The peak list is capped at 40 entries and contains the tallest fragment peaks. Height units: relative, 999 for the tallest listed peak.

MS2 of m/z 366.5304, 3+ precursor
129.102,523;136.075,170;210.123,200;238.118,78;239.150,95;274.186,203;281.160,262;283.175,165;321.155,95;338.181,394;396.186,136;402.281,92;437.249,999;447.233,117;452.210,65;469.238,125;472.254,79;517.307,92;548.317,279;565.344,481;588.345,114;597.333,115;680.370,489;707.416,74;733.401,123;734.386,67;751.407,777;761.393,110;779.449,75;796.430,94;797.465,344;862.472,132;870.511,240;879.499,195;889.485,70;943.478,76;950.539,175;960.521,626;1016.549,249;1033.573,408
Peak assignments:
- 338.181: y2
- 437.249: y3
- 565.344: y4
- 283.175: y4++
- 680.370: y5
- 751.407: y6
- 879.499: y7
- 950.539: y8
- 321.155: y2-NH3
- 548.317: y4-NH3
- 733.401: y6-H2O
- 734.386: y6-NH3
- 862.472: y7-NH3
- 469.238: b5-CH4SO
- 597.333: b6-CH4SO
- 136.075: imm. Y
Leading candidate: M(ox)AKADKVRY
Match confidence: confident
Modifications: oxidation on M1
Formula: C47H80N14O14S
Bonds covered: 7 of 8

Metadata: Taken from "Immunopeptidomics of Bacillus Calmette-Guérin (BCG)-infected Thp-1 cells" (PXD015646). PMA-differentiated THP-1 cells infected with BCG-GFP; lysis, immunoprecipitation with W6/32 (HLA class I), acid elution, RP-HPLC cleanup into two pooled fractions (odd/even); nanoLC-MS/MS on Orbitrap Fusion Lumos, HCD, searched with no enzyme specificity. Sample details: organism: Homo sapiens infected with Mycobacterium bovis BCG; strain: THP-1; material: macrophage-like cells (PMA-differentiated); treatment: infection with BCG-GFP; extract: HLA class I-bound peptides (W6/32 immunoprecipitation); fraction: pooled odd HPLC fractions. The peptides were analyzed without enzymatic digestion. Spectrometer: Orbitrap Fusion Lumos.